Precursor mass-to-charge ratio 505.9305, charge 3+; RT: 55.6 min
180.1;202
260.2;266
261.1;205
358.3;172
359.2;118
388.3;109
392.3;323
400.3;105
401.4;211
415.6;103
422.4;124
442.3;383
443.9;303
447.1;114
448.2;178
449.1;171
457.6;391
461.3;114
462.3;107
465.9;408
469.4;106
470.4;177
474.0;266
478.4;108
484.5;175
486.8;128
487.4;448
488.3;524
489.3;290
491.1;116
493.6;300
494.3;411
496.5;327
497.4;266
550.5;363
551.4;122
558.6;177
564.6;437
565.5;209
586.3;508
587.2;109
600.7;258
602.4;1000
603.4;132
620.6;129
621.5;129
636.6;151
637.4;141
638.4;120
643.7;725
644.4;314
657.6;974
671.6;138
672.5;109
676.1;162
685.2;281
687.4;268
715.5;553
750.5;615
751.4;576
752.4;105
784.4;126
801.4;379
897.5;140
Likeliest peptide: VDNAWSQIDVQLK (confidence 0.99)
Mods: none
Monoisotopic mass: 1514.7729 Da
Intensity explained: 32%
Cleavages seen: 8 of 12
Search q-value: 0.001
Observed mass: 1514.770 Da
Order taken from the database: V1-A4, L12-K13
Peak assignments:
mz,ion
260.2,y2
358.3,y6++
388.3,y3
392.3,b7-H2O++
400.3,b4
401.4,b7++
422.4,y7++
465.9,y8++
469.4,y4-H2O
470.4,y4-NH3
487.4,y4
564.6,b10++
586.3,b5
587.2,b5 isotope
602.4,y5
603.4,y5 isotope
715.5,y6
801.4,b7

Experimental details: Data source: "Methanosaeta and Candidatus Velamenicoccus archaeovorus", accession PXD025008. Sample conditions: run type: fraction series; organism: Methanosaeta and Candidatus Velamenicoccus archaeovorus (enrichment culture); material: cells; medium: methanogenic medium with limonene as carbon source; fraction: gel slice 10. The digestion used trypsin. These are CID spectra acquired on LTQ Orbitrap Velos. MS2 resolution: low (0.5 m/z tolerance).